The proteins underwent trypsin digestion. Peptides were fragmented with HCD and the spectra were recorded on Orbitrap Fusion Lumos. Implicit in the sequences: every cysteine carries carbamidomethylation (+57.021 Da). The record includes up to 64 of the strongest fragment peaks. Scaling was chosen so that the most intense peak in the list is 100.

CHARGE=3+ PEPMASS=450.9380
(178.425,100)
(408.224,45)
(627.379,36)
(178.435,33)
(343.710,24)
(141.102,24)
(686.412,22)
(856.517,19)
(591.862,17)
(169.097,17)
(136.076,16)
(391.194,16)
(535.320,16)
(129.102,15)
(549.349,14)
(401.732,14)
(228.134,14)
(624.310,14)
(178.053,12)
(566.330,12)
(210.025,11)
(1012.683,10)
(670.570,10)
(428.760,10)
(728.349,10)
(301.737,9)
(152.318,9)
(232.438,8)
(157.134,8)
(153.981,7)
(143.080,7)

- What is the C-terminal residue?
  Lysine, i.e. K.

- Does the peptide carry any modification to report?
  The answer is no.

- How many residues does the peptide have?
  Its length is 12 residues.

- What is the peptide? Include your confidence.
  PAINVAVHVFRK [0.99]

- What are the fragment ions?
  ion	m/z
y11^2	627.38
y5^2	343.71
a2	141.10
y5	686.41
y7	856.52
y10^2	591.86
b2	169.10
y9^2	535.32
y1-H2O	129.10
y4	549.35
b8^2	401.73
b6	566.33
y7^2	428.76